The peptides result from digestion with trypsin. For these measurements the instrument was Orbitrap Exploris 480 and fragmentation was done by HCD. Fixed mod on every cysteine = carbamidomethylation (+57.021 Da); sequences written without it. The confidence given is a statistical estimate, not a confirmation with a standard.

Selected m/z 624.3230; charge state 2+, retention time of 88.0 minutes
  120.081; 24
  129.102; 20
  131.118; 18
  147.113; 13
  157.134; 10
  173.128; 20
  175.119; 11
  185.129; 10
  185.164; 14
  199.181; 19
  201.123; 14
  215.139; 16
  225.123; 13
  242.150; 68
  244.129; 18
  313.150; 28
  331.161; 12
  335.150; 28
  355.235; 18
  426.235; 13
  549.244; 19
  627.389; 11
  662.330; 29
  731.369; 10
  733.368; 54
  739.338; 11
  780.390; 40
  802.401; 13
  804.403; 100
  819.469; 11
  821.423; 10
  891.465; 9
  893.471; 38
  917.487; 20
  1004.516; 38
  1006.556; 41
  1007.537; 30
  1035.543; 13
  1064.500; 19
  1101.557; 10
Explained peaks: IA-CO internal at 157.134, SI-CO internal at 173.128, y1 at 175.119, IA internal at 185.129, SI internal at 201.123, b3 at 244.129, b4-H2O at 313.150, b4 at 331.161, y2 at 335.150, b5-H2O at 426.235, y4 at 549.244, y5 at 662.330, y6 at 733.368, y7 at 804.403, y8 at 917.487, y9 at 1004.516
Putative peptide: SGVSIAAIVDCR
Confidence: 99%
Modified residues: only the fixed ones
Precursor mass error: -2.0 ppm
Probable co-eluting peptide: LQILGGTEFAAK (2+), giving y1 at 147.113, b2 at 242.150, b3 at 355.235, y8 at 780.390, y9 at 893.471, y10 at 1006.556